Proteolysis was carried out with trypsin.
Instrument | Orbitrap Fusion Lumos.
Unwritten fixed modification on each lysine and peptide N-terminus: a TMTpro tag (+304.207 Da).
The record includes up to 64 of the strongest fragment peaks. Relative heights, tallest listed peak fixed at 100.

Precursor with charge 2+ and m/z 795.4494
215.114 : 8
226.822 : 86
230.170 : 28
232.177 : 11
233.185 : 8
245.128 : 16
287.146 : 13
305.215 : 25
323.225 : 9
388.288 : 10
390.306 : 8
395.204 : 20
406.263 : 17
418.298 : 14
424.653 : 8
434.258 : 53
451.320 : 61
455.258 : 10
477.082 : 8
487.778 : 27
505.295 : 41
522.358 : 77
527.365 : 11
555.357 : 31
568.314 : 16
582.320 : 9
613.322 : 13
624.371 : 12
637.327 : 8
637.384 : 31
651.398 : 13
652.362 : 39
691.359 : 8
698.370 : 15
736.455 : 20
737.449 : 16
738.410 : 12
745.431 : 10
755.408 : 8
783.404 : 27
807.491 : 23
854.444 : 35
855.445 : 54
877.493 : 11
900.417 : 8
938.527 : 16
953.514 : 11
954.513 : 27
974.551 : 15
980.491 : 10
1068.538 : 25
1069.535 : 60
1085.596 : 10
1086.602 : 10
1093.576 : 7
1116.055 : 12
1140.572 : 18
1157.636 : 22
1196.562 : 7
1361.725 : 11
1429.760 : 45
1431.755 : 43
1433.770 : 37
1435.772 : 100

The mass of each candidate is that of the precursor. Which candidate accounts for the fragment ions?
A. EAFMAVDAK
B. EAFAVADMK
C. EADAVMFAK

Answer: A
Per candidate, the matched b and y ions number 14 for A, 6 for B and 7 for C.

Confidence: 0.99
Labelled peaks: cleaved tag (305.215), a1 (406.263), b1 (434.258), y1 (451.320), b2 (505.295), y2 (522.358), a3 (624.371), y3 (637.384), b3 (652.362), y4 (736.455), a4 (755.408), b4 (783.404), y5 (807.491), b5 (854.444), y6 (938.527), b6 (953.514), b7 (1068.538), y7 (1085.596), y7 isotope (1086.602)